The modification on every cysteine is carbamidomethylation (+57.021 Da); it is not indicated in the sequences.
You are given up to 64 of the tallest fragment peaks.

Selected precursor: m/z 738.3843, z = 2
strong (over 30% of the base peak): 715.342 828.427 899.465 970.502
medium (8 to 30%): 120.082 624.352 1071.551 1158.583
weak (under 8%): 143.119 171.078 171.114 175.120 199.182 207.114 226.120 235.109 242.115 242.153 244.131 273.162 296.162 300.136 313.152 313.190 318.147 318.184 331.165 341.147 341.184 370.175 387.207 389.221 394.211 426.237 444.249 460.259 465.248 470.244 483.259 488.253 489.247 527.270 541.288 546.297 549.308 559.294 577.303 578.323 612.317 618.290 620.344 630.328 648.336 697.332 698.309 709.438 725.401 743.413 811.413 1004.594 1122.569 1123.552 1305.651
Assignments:
| m/z | ion |
|---|---|
| 175.120 | y1 |
| 489.247 | y4 |
| 618.290 | y5 |
| 715.342 | y6 |
| 828.427 | y7 |
| 899.465 | y8 |
| 970.502 | y9 |
| 1071.551 | y10 |
| 1158.583 | y11 |
| 1305.651 | y12 |
| 171.114 | b2 |
| 318.184 | b3 |
| 577.303 | b6 |
| 648.336 | b7 |
| 697.332 | y6-H2O |
| 698.309 | y6-NH3 |
| 527.270 | y10-H2O 2+ |
| 387.207 | b4-H2O |
| 488.253 | b5-H2O |
| 559.294 | b6-H2O |
| 630.328 | b7-H2O |
| 743.413 | b8-H2O |
| 143.119 | a2 |
| 549.308 | a6 |
| 620.344 | a7 |
| 207.114 | int FS-CO |
| 226.120 | int TAA-H2O |
| 235.109 | int FS |
| 244.131 | int TAA |
| 331.165 | int STAA |
| 341.147 | int PEN |
| 120.082 | imm. F |
Candidate: GIFSTAALPENAER 99%
Molecular formula: C64H102N18O22 | Intensity explained: 81% | Bond coverage: 10 of 13 | Organism: Homo sapiens

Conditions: Sample species: Homo sapiens. The fragmentation method was HCD.